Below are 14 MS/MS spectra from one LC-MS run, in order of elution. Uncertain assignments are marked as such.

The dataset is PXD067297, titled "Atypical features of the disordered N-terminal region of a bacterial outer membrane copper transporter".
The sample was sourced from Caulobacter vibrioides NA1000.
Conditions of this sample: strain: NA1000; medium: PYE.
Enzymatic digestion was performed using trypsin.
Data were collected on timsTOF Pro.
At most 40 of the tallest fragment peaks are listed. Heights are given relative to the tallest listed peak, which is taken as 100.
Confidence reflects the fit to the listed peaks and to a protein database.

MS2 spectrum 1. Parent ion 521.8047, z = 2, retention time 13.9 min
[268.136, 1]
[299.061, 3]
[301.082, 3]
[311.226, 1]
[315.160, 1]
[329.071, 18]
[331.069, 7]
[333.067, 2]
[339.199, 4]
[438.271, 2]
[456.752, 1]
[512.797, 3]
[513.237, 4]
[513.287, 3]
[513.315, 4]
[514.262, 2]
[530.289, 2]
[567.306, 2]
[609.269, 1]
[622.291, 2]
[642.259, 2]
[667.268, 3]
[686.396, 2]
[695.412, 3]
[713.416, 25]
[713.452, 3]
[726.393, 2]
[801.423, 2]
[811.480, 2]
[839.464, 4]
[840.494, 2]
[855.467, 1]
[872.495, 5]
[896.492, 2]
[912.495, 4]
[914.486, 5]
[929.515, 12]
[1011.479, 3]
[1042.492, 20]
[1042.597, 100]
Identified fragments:
mz,ion
530.289,y5
686.396,y6 +R
872.495,y8 +SV
929.515,y9 +G
513.315,b5
839.464,b8 +PTQ
896.492,b9 +G
315.160,y3-NH3
855.467,y8-NH3
912.495,y9-NH3
456.752,y9-NH3 2+
339.199,b4-H2O
811.480,a8
512.797,precursor-H2O 2+
513.287,precursor-NH3 2+
1042.597,precursor
Proposed sequence: IGSVRPTQGK (prob. 0.99)
Monoisotopic mass: 1041.5931 Da
Matched intensity: 56%
Bonds covered: 6 of 9
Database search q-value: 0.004
Protein's organism: Caulobacter vibrioides
Precursor neutral mass: 1041.595 Da

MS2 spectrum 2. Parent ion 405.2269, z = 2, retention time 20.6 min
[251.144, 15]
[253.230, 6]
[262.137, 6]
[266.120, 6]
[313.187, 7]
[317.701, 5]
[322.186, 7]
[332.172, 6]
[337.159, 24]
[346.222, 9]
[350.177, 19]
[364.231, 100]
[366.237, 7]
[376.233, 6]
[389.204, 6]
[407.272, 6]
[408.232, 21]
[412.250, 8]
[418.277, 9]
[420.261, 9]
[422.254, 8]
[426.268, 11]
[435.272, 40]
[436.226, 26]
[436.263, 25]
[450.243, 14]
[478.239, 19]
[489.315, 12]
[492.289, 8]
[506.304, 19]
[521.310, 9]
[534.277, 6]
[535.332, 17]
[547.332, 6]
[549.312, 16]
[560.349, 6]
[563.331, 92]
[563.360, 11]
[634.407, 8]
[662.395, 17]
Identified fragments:
mz,ion
364.231,b3 +ILH
435.272,b4 +A
506.304,b5 +A
563.331,b6 +G
662.395,b7 +V
346.222,b3-H2O
407.272,a4
535.332,a6
322.186,int LHA
337.159,int HAAG
Proposed sequence: ILHAAGVE (prob. 0.95)
Monoisotopic mass: 808.4443 Da
Matched intensity: 51%
Bonds covered: 5 of 7
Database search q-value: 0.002
Protein's organism: Caulobacter vibrioides
Precursor neutral mass: 808.439 Da

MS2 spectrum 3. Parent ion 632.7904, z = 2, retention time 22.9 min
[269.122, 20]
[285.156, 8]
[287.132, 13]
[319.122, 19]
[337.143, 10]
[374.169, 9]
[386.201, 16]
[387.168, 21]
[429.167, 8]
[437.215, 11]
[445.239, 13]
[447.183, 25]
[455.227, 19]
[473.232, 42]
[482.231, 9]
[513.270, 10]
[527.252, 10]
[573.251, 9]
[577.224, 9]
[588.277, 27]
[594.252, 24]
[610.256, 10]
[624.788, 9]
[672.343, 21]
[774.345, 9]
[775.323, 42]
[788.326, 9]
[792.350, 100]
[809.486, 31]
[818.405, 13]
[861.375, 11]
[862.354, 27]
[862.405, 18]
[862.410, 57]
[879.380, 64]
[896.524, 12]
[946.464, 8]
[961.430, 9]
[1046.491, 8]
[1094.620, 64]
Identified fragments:
mz,ion
319.122,y3 +NGE
447.183,y4 +Q
594.252,y5 +F
792.350,y7 +PT
879.380,y8 +S
287.132,b3 +ASQ
386.201,b4 +V
473.232,b5 +S
818.405,b8 +PTF
946.464,b9 +Q
429.167,y4-H2O
577.224,y5-NH3
774.345,y7-H2O
775.323,y7-NH3
861.375,y8-H2O
862.354,y8-NH3
961.430,y9-NH3
269.122,b3-H2O
455.227,b5-H2O
445.239,a5
588.277,int PTFQN
Proposed sequence: ASQVSPTFQNGE (prob. 0.99)
Monoisotopic mass: 1263.5731 Da
Matched intensity: 61%
Bonds covered: 6 of 11
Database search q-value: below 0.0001
Protein's organism: Caulobacter vibrioides
Precursor neutral mass: 1263.566 Da

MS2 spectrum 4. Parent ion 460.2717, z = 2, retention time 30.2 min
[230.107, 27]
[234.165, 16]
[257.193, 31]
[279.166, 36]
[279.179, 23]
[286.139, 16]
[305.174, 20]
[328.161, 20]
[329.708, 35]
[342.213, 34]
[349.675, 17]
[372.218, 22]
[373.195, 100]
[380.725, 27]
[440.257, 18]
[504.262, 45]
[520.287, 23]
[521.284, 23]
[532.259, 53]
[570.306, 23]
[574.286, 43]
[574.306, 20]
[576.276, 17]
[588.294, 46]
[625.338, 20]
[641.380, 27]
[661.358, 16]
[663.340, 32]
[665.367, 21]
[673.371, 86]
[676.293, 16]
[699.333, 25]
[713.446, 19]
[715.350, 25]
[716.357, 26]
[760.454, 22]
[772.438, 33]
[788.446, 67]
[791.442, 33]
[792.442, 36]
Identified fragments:
mz,ion
279.166,y2 +FI
663.340,y6
791.442,y7 +K
257.193,b2 +KK
641.380,b6
788.446,b7 +F
Proposed sequence: KKPMVGFI (prob. 0.95)
Monoisotopic mass: 918.5361 Da
Matched intensity: 18%
Bonds covered: 4 of 7
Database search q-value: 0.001
Protein's organism: Caulobacter vibrioides
Precursor neutral mass: 918.529 Da

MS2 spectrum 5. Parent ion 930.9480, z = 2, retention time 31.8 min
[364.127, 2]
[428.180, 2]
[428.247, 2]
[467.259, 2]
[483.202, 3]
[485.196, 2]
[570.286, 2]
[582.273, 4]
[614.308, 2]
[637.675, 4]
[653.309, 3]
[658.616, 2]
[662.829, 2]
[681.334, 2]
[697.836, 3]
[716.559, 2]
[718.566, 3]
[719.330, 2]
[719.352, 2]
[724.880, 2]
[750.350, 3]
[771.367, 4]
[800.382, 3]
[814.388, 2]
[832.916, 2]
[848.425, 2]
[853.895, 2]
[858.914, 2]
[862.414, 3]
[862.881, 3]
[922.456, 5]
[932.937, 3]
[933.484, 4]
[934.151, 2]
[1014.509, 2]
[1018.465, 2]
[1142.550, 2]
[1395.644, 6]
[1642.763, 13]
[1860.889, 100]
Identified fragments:
mz,ion
467.259,y4
582.273,y5 +D
719.330,y6 +H
1014.509,b8
1142.550,b9 +Q
697.836,b11 2+ +HD
771.367,b12 2+ +F
1642.763,b13 +T
653.309,b5-H2O
750.350,b6-H2O
862.414,b14-H2O 2+
1860.889,precursor
Proposed sequence: YYSTRPFVQHDFTVT (prob. 0.85)
Monoisotopic mass: 1859.8842 Da
Matched intensity: 65%
Bonds covered: 6 of 14
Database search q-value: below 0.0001
Protein's organism: Caulobacter vibrioides
Precursor neutral mass: 1859.881 Da

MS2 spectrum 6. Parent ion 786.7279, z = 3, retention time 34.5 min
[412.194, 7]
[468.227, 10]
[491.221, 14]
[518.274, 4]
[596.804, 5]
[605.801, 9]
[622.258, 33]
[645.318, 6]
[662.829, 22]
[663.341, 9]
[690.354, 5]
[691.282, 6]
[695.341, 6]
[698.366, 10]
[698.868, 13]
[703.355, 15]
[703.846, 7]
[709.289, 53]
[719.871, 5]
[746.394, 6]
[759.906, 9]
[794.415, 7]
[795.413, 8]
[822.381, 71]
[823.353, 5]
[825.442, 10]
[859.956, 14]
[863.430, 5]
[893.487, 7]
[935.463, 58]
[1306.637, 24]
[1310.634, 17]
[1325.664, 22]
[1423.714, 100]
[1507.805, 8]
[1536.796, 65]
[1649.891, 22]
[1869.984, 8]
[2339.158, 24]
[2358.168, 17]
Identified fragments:
mz,ion
491.221,y4
622.258,y5 +M
709.289,y6 +S
822.381,y7 +L
935.463,y8 +I
468.227,y8 2+
794.415,b7
893.487,b8 +V
605.801,b11 2+ +TDT
662.829,b12 2+ +N
1423.714,b13 +V
1536.796,b14 +I
1649.891,b15 +L
825.442,b15 2+
691.282,y6-H2O
690.354,b6-NH3
596.804,b11-H2O 2+
1306.637,b12-H2O
703.355,b13-H2O 2+
703.846,b13-NH3 2+
759.906,b14-H2O 2+
859.956,b16-H2O 2+
2358.168,precursor
Proposed sequence: ISQIHQSVTDTNVILSMDNSR (prob. 0.90)
Monoisotopic mass: 2357.1645 Da
Matched intensity: 78%
Bonds covered: 9 of 20
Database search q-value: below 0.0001
Protein's organism: Homo sapiens
Precursor neutral mass: 2357.162 Da

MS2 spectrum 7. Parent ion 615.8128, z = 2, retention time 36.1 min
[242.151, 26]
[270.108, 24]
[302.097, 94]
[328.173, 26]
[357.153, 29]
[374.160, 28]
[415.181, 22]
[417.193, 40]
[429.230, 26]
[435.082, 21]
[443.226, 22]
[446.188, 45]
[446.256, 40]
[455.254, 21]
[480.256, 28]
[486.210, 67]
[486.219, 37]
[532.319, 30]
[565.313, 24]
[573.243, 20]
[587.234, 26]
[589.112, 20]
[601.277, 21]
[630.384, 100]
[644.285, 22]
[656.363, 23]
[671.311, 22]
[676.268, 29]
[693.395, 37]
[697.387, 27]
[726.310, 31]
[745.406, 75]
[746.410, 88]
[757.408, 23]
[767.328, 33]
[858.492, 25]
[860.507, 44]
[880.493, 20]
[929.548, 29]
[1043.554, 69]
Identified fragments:
mz,ion
446.256,y4
630.384,y6 +LA
745.406,y7 +N[Deamidated]
858.492,y8 +L
302.097,b3 +DAD
486.219,b5 +AL
429.230,y4-NH3
242.151,int LAG
415.181,int DALN[Deamidated]
Proposed sequence: DADALN[Deamidated]LAGIEK (prob. 0.80)
Precursor neutral mass: 1229.611 Da

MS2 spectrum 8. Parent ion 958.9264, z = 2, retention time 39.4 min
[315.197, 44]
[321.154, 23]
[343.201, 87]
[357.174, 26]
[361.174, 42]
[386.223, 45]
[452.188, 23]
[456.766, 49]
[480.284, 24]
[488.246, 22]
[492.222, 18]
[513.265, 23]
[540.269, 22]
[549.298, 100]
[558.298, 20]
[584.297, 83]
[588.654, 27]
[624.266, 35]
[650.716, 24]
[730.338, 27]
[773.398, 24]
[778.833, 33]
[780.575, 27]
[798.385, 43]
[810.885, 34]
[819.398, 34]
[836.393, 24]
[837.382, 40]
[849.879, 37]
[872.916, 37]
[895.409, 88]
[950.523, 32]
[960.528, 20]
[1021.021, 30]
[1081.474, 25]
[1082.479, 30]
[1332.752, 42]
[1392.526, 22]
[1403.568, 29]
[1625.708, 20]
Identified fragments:
mz,ion
549.298,y5
895.409,y7 +C[Carbamidomethyl]W
1081.474,y9 +DA
343.201,b4
558.298,b6 +QS
836.393,b8 +DY
778.833,y13-H2O 2+
540.269,b6-H2O
492.222,int WTGF
1082.479,y9 M+1
Proposed sequence: SAALQSDYDAC[Carbamidomethyl]WTGFPK (prob. 0.40)
Precursor neutral mass: 1915.838 Da

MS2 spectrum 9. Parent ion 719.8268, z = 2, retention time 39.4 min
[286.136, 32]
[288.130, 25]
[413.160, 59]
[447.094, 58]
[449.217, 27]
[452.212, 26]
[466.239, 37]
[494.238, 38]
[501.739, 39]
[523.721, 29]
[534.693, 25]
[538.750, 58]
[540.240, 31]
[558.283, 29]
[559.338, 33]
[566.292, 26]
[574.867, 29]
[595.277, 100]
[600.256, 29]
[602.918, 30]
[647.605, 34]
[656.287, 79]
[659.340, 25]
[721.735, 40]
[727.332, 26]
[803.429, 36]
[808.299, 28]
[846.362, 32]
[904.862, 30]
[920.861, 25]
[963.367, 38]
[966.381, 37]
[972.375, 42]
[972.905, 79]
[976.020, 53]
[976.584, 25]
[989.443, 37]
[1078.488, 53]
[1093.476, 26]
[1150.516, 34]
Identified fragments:
mz,ion
494.238,b5
595.277,b6 +T
1078.488,b11
989.443,b10-H2O
Proposed sequence: GFAAFTPDEAAAAAE (prob. 0.55)
Precursor neutral mass: 1437.639 Da

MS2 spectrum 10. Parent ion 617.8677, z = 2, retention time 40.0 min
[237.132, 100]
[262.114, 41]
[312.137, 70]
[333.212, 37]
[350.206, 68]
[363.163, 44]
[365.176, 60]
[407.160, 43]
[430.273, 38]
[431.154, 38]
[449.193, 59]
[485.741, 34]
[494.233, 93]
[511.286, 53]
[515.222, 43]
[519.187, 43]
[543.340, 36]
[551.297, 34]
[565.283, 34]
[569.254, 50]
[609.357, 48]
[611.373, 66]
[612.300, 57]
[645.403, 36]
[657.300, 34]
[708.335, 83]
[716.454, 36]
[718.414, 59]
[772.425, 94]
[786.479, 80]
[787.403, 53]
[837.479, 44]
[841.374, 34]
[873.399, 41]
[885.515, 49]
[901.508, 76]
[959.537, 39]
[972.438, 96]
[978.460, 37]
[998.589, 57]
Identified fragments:
mz,ion
772.425,y8
885.515,y9 +L
998.589,y10 +L
237.132,b2 +HV
609.357,precursor-NH3 2+
Proposed sequence: HVLLFGPPGLGK (prob. 0.45)
Precursor neutral mass: 1233.721 Da

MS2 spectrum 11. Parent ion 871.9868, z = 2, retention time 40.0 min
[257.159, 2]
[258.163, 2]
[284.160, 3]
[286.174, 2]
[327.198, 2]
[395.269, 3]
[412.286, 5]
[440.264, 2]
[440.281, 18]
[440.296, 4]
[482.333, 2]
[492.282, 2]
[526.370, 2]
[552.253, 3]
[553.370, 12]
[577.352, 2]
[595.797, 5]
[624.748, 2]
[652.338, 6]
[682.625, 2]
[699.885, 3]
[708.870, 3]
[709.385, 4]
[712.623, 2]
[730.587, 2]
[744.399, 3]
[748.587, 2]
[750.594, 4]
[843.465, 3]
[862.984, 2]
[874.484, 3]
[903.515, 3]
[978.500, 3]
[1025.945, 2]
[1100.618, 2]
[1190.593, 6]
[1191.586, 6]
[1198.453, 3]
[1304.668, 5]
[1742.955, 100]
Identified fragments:
mz,ion
978.500,y10
1190.593,y12 +PD
595.797,y12 2+
652.338,y13 2+ +L
708.870,y14 2+ +L
744.399,y15 2+ +A
327.198,b4
440.281,b5 +L
553.370,b6 +L
699.885,b15 2+
862.984,precursor-H2O 2+
1742.955,precursor
Proposed sequence: AALALLPDHGPVAGDLGR (prob. 0.65)
Precursor neutral mass: 1741.959 Da

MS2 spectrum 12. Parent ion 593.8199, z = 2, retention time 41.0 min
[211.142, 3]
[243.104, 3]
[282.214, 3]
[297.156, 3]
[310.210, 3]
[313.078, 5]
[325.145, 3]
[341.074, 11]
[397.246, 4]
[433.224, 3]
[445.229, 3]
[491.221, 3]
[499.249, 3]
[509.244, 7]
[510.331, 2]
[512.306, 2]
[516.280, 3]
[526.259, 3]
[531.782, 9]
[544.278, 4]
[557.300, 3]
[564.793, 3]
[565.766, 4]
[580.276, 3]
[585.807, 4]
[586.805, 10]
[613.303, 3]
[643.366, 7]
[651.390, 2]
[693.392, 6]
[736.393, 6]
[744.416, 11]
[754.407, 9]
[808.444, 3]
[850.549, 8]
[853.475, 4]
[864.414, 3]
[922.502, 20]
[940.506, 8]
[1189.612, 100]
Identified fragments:
mz,ion
433.224,y4
643.366,y6 +PL
744.416,y7 +T
544.278,b6
754.407,b8 +PL
853.475,b9 +V
940.506,b10 +S
325.145,b4-NH3
526.259,b6-H2O
736.393,b8-H2O
922.502,b10-H2O
310.210,int PLV
397.246,int PLVS
510.331,int PLVSI
Proposed sequence: ANGVTTPLVSID (prob. 0.90)
Monoisotopic mass: 1185.6241 Da
Matched intensity: 29%
Bonds covered: 5 of 11
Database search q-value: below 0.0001
Protein's organism: Caulobacter vibrioides
Precursor neutral mass: 1185.625 Da

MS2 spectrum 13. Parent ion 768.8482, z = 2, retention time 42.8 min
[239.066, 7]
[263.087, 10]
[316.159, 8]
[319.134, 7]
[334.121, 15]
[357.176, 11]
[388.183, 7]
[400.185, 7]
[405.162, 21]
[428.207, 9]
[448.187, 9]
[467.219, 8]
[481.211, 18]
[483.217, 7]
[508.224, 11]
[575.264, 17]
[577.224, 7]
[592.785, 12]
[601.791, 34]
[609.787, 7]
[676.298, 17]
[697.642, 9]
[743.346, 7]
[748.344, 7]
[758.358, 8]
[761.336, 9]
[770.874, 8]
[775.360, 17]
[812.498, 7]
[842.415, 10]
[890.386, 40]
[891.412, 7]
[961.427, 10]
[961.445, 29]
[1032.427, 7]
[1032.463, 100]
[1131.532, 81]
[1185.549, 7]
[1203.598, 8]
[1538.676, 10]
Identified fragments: none
Proposed sequence: no reliable match
Precursor neutral mass: 1535.682 Da

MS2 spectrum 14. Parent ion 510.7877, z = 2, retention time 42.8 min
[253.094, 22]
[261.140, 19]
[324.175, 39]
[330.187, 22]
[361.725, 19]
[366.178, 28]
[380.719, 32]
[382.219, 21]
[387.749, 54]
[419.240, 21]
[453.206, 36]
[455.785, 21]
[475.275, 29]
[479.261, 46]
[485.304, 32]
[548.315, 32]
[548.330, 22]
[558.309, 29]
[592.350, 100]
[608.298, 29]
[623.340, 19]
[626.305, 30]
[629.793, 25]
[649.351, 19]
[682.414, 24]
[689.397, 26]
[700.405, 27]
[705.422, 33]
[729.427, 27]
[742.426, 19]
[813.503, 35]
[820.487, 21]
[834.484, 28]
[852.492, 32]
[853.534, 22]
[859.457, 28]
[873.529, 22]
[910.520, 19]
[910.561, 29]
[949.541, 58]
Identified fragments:
mz,ion
261.140,y2 +IE
626.305,y5 +DHL
852.492,y7 +LL
949.541,y8 +P
475.275,y8 2+
324.175,b6 2+
380.719,b7 2+ +L
873.529,b8 +I
608.298,y5-H2O
834.484,y7-H2O
742.426,b7-H2O
366.178,int LDH
479.261,int LLDH
689.397,int PLLDHL
Proposed sequence: APLLDHLIE (prob. 0.95)
Monoisotopic mass: 1019.5651 Da
Matched intensity: 37%
Bonds covered: 6 of 8
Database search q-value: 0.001
Protein's organism: Caulobacter vibrioides
Precursor neutral mass: 1019.561 Da